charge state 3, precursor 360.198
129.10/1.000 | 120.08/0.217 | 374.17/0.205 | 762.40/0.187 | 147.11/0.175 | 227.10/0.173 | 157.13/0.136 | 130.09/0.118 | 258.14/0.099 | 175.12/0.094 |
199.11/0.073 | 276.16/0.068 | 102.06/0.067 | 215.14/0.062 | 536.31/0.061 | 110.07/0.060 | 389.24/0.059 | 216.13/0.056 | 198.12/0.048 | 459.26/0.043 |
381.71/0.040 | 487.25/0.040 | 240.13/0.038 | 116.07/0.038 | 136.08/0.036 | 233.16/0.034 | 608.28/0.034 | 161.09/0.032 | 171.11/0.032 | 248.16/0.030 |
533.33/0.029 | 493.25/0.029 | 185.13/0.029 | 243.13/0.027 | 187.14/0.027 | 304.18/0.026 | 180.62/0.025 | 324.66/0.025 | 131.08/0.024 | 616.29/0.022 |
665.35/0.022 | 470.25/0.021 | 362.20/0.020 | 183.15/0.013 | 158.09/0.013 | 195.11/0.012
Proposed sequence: TSKPEFIEK (near certain, 99%)
Mods: none; Molecular formula: C49H79N11O16; Explained intensity: 67%; Backbone bonds with an ion: 6 of 8; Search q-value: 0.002; Precursor neutral mass: 1077.572 Da
Marked peaks: 147.11 = y1, 276.16 = y2, 389.24 = y3, 536.31 = y4, 665.35 = y5, 762.40 = y6, 381.71 = y6^2, 129.10 = y1-H2O, 130.09 = y1-NH3, 258.14 = y2-H2O, 199.11 = b4-NH3^2, 161.09 = a2, 374.17 = internal-PEF, 487.25 = internal-PEFI, 616.29 = internal-PEFIE, 102.06 = immonium E, 120.08 = immonium F

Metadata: The origin of the sample is Synechococcus elongatus PCC 7942 = FACHB-805. Sample details: strain: PCC 7942; material: isolated thylakoid membranes; genotype: wild type; medium: BG11; treatment: growth light (40 µmol photons m-2 s-1); time: 14 days. The protein sample was treated with trypsin for digestion. Instrument: Q Exactive.